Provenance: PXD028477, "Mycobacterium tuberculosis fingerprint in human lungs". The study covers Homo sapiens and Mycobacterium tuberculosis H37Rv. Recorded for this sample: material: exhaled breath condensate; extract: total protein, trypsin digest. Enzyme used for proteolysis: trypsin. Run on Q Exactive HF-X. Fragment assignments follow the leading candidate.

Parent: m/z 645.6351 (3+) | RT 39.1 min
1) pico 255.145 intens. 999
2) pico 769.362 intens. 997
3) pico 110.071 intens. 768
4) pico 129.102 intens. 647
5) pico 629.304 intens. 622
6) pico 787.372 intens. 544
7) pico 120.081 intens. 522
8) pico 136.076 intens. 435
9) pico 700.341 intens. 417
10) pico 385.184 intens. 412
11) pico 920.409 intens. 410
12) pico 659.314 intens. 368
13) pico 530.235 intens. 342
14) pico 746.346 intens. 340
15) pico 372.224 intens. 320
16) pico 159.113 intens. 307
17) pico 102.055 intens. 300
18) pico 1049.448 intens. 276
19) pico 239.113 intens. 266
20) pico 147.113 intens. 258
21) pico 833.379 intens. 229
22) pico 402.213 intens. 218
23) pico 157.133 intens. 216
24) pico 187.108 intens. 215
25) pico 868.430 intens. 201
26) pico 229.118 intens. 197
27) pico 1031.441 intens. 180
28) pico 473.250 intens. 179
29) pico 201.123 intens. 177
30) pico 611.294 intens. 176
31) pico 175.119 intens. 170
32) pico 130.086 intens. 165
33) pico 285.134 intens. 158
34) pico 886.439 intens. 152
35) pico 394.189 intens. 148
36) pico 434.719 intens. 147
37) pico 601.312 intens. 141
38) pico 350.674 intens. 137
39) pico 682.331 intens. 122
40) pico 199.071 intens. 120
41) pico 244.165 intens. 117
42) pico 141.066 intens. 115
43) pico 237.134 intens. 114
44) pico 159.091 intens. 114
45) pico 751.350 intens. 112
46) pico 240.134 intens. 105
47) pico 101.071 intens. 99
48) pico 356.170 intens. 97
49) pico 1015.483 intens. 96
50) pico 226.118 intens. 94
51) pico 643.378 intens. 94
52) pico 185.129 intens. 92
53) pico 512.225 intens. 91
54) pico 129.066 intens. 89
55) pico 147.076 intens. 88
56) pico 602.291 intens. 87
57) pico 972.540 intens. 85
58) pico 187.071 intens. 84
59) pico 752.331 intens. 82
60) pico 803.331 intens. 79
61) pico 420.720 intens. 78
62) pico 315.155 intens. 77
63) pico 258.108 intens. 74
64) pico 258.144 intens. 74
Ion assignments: 255.145 [y2 +HV]; 402.213 [y3 +F]; 473.250 [y4 +A]; 602.291 [y5 +E]; 659.314 [y6 +G]; 746.346 [y7 +S]; 833.379 [y8 +S]; 920.409 [y9 +S]; 1049.448 [y10 +E]; 239.113 [b2 +HT]; 530.235 [b5 +FSG]; 629.304 [b6 +V]; 315.155 [b6^2]; 700.341 [b7 +A]; 350.674 [b7^2]; 787.372 [b8 +S]; 394.189 [b8^2]; 886.439 [b9 +V]; 1015.483 [b10 +E]; 237.134 [y2-H2O]; 1031.441 [y10-H2O]; 512.225 [b5-H2O]; 611.294 [b6-H2O]; 682.331 [b7-H2O]; 769.362 [b8-H2O]; 385.184 [b8-H2O^2]; 868.430 [b9-H2O]; 434.719 [b9-H2O^2]; 601.312 [a6]; 159.113 [int SV-CO]; 187.071 [int GE]; 187.108 [int SV]; 201.123 [int VE-CO]; 229.118 [int VE]; 240.134 [int VAS-H2O]; 258.108 [int GEA]; 258.144 [int VAS]; 285.134 [int FH]; 356.170 [int AFH]; 102.055 [imm E]; 110.071 [imm H]; 120.081 [imm F]
Ranked matches:
* HTFSGVASVESSSGEAFHV (confidence 99%)
Modified residues: none | Formula: C84H123N23O30 | Calculated monoisotopic mass: 1933.8806 Da | Mass error: +1.5 ppm | Explained intensity: 76% | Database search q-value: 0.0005 | From protein: Alpha-2-HS-glycoprotein (AHSG, P12763) | Taxon: Bos taurus | Termini: one end was not made by the enzyme | Residues the ladder does not order: H1-T2, F3-G5, H18-V19